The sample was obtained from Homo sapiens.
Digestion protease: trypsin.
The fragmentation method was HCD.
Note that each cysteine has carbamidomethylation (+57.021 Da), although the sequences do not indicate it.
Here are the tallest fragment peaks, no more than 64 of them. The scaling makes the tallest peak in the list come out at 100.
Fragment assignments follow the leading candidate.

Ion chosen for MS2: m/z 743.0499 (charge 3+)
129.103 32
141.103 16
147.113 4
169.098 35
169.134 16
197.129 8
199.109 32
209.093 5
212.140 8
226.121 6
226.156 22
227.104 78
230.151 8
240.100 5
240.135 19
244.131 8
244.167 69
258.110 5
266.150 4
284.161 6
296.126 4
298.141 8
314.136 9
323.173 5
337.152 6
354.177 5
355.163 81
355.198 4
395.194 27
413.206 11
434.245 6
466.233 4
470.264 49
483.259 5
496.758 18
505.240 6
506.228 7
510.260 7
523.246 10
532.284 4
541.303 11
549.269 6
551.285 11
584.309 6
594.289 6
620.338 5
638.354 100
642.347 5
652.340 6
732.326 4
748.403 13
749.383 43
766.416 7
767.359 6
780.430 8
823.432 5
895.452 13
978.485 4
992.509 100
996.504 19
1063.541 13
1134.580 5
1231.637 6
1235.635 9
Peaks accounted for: 147.113: y1, 244.167: y2, 470.264: y4, 541.303: y5, 638.354: y6, 766.416: y7, 895.452: y8, 992.509: y9, 496.758: y9++, 1063.541: y10, 1134.580: y11, 1231.637: y12, 230.151: b2, 584.309: b5, 780.430: b7, 996.504: b9, 1235.635: b12, 129.103: y1-H2O, 226.156: y2-H2O, 355.198: y3-H2O, 620.338: y6-H2O, 748.403: y7-H2O, 749.383: y7-NH3, 212.140: b2-H2O, 978.485: b9-H2O, 141.103: PA-CO internal, 169.098: PA internal, 169.134: PV-CO internal, 197.129: PV internal, 199.109: Q(+0.98)P-CO internal, 226.121: PQ internal, 227.104: Q(+0.98)P internal, 240.135: PAA internal, 258.110: QQ(+0.98) internal, 266.150: PAP internal, 284.161: PVS internal, 296.126: SEP-H2O internal, 298.141: EPA internal, 314.136: SEP internal, 355.163: PQQ(+0.98) internal, 395.194: PAPE internal, 413.206: Q(+0.98)PVS internal, 466.233: PAAPE internal, 483.259: KPQQ(+0.98) internal, 510.260: PVSEP internal, 551.285: PQQ(+0.98)PV internal, 594.289: PAAPEQ internal
Candidate: TKPQQ(+0.98)PVSEPAAPEQPAPEPK
Chance of being right: 0.50
Alternative assignments: TKPQ(+0.98)QPVSEPAAPEQPAPEPK 0.45
These differ only in where the modification sits.
Observed mass: 2226.128 Da